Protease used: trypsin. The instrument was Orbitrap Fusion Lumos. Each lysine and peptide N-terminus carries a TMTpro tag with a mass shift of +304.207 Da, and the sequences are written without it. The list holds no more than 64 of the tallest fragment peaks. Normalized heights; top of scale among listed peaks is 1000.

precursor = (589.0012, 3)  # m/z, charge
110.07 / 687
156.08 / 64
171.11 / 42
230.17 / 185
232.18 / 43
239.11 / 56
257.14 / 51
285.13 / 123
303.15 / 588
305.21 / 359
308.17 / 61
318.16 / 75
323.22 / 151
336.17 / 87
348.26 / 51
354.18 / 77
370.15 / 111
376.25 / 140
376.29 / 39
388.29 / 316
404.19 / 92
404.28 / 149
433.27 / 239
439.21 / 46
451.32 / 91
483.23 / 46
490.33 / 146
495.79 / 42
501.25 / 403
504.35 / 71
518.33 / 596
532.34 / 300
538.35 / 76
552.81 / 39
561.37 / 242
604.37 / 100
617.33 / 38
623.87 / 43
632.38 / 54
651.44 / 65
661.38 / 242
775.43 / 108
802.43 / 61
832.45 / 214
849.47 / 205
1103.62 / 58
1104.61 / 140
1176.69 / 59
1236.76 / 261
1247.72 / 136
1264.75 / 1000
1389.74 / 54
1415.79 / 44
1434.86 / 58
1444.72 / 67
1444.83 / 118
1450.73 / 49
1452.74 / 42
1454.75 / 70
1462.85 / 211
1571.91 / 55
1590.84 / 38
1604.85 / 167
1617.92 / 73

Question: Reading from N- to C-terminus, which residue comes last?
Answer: F (phenylalanine).

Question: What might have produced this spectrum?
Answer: AGVENGKPTHF (prob. 99%)

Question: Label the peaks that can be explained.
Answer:
Imm-H: 110.07
int TH: 239.11
y2-18: 285.13
y2: 303.15
cleaved tag: 305.21
int PTH-18: 318.16
int PTH: 336.17
a1: 348.26
b1: 376.25
y3: 404.19
b2: 433.27
y4-18: 483.23
int GK: 490.33
y6^2+: 495.79
y4: 501.25
a3: 504.35
b3: 532.34
y7^2+: 552.81
int NGK: 604.37
y8^2+: 617.33
b7-18^2+: 623.87
b4: 661.38
b5: 775.43
b6: 832.45
y7: 1104.61
a7: 1236.76
b7-17: 1247.72
b7: 1264.75
y10: 1389.74
a9: 1434.86
b9-18: 1444.83
b9: 1462.85

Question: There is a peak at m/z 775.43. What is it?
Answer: The ion b5 gives the peak at m/z 775.43; it corresponds to the first 5 residues (AGVEN), charge 1+.